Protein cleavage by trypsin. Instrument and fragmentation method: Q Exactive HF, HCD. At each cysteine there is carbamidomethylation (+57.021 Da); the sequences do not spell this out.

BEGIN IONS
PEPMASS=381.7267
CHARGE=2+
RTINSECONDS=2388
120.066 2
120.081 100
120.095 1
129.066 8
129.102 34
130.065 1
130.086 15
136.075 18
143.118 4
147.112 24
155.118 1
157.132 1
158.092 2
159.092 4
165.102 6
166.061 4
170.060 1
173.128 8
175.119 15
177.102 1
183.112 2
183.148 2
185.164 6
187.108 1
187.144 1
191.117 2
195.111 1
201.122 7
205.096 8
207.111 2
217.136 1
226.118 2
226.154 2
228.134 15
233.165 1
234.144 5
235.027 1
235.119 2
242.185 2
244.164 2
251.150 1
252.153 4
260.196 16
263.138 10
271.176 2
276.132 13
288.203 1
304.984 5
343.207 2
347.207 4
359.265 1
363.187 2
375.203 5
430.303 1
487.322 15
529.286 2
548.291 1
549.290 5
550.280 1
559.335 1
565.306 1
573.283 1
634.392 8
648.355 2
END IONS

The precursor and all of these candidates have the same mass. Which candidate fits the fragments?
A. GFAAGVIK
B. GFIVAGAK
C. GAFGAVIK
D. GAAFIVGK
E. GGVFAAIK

Answer: C (GAFGAVIK). Per candidate, the matched b and y ions number 7 for A, 2 for B, 9 for C, 3 for D and 2 for E.

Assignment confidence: firm, 99%
Peak assignments: [(120.081, "imm(F)"), (129.066, "b2"), (129.102, "y1-H2O"), (130.086, "y1-NH3"), (147.112, "y1"), (177.102, "FG-CO internal"), (205.096, "FG internal"), (228.134, "GAV internal"), (242.185, "y2-H2O"), (244.164, "y5^2"), (260.196, "y2"), (276.132, "b3"), (359.265, "y3"), (375.203, "FGAV internal"), (430.303, "y4"), (487.322, "y5"), (634.392, "y6")]